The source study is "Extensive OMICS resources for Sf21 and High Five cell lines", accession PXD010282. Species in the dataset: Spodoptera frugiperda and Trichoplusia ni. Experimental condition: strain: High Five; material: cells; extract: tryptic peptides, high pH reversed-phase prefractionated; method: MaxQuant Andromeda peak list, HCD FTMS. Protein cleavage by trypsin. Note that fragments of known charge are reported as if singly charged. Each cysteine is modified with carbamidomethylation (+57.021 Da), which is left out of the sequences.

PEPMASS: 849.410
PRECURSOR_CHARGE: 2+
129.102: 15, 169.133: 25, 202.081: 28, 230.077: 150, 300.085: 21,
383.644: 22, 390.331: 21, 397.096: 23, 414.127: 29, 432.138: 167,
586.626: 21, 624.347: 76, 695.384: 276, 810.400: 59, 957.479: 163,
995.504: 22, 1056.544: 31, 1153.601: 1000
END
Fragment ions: 1153.601 y_11 | 695.384 y_7 | 432.138 b_4 | 957.479 y_9 | 230.077 b_2 | 624.347 y_6 | 1056.544 y_10 | 414.127 b_4-H2O | 202.081 a_2 | 300.085 b_3-NH3
Leading candidate: NDSDLPVFDAPSPAPR
Est. probability: 0.99
Mods: none
Molecular formula: C74H112N20O26
Protein's organism: Trichoplusia ni
Order taken from the database: N1-D2, S3-D4, F8-D9, P11-R16